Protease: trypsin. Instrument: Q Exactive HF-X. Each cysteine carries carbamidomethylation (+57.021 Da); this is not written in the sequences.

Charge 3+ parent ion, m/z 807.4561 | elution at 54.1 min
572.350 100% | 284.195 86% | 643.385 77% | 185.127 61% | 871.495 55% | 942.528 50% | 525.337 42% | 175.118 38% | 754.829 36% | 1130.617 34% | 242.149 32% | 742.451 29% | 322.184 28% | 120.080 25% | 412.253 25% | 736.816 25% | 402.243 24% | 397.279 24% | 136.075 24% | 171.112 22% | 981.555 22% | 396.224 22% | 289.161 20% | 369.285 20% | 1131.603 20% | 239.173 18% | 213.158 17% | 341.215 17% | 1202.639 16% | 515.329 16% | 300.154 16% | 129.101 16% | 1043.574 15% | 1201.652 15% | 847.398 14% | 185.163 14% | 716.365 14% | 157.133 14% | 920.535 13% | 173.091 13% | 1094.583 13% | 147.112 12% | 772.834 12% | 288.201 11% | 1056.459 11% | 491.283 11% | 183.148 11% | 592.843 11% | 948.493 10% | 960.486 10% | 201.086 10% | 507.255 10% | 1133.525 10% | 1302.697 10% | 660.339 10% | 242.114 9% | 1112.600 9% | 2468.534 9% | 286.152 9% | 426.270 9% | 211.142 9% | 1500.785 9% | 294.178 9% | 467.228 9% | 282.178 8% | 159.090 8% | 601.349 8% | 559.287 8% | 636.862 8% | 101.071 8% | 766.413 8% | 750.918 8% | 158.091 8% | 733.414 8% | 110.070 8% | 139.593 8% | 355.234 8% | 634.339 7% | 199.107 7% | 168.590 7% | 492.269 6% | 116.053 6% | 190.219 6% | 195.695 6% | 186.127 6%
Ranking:
* LAVIQPLANPTTASTAEVAGLLNR	0.99
Modifications: none
Molecular formula: C106H182N30O34
Error: +1.2 ppm
Precursor neutral mass: 2419.346 Da
Stretches of unproven order: L1-A2, P6-N9, P10-T11
Fragment ions:
- y1, 175.118
- y2, 289.161
- y3, 402.243
- y4, 515.329
- y5, 572.350
- y6, 643.385
- y7, 742.451
- y8, 871.495
- y9, 942.528
- y10, 1043.574
- y11, 1130.617
- y12, 1201.652
- y13, 1302.697
- y15, 1500.785
- b2, 185.127
- b3, 284.195
- b4, 397.279
- b5, 525.337
- y1-NH3, 158.091
- y11-H2O, 1112.600
- a2, 157.133
- a4, 369.285
- internal AV, 171.112
- internal TA, 173.091
- internal PL-CO, 183.148
- internal VI-CO, 185.163
- internal PT, 199.107
- internal AE, 201.086
- internal PL, 211.142
- internal VI, 213.158
- internal IQ, 242.149
- internal PLA, 282.178
- internal PTT, 300.154
- internal VIQ, 341.215
- internal AGLL, 355.234
- internal PLAN, 396.224
- internal AVIQ, 412.253
- immonium Q, 101.071